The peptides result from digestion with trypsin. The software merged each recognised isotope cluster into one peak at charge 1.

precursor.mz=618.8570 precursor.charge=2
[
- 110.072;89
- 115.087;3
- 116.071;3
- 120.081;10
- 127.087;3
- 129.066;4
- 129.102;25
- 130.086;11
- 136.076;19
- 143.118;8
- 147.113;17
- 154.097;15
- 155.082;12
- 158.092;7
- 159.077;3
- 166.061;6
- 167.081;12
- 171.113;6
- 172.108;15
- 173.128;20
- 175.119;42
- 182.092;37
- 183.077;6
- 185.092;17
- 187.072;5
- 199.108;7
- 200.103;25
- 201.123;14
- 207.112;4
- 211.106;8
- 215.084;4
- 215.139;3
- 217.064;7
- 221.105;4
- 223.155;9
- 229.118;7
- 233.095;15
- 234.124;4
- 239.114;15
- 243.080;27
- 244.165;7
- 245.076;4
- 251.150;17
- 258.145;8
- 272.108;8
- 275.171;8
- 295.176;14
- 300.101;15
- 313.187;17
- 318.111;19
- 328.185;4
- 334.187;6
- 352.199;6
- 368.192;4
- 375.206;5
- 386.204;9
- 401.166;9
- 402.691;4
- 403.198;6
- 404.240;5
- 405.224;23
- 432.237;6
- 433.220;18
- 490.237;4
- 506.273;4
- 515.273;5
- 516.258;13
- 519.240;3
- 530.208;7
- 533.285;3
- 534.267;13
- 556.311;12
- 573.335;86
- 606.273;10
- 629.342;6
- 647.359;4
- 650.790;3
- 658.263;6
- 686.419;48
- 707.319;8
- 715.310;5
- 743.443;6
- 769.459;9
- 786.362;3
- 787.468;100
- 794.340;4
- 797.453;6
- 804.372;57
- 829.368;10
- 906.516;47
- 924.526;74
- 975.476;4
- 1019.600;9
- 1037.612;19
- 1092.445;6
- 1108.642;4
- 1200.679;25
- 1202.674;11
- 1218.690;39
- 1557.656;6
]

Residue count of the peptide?
Its length is 11 residues.

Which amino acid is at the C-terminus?
It is arginine (R).

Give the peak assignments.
{"y1 +R": 175.119, "y5": 573.335, "y6 +L": 686.419, "y7 +T": 787.468, "y8 +H": 924.526, "y9 +L": 1037.612, "y10 +A": 1108.642, "b2 +QA": 200.103, "b3 +L": 313.187, "y1-NH3": 158.092, "y5-NH3": 556.311, "y7-H2O": 769.459, "y8-H2O": 906.516, "y9-H2O": 1019.600, "b2-H2O": 182.092, "b2-NH3": 183.077, "b3-H2O": 295.176, "b4-H2O": 432.237, "b4-NH3": 433.220, "b5-H2O": 533.285, "b5-NH3": 534.267, "a2": 172.108, "internal PT-CO": 171.113, "internal SL-CO": 173.128, "internal PT": 199.108, "internal SL": 201.123, "internal TL": 215.139, "internal HT-H2O": 221.105, "internal LH-CO": 223.155, "internal HT": 239.114, "internal LH": 251.150, "internal LHT-H2O": 334.187, "internal LHT": 352.199, "imm(H)": 110.072}

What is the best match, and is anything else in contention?
QALHTLPTSLR
Posterior probability: 99%
Runners-up: none close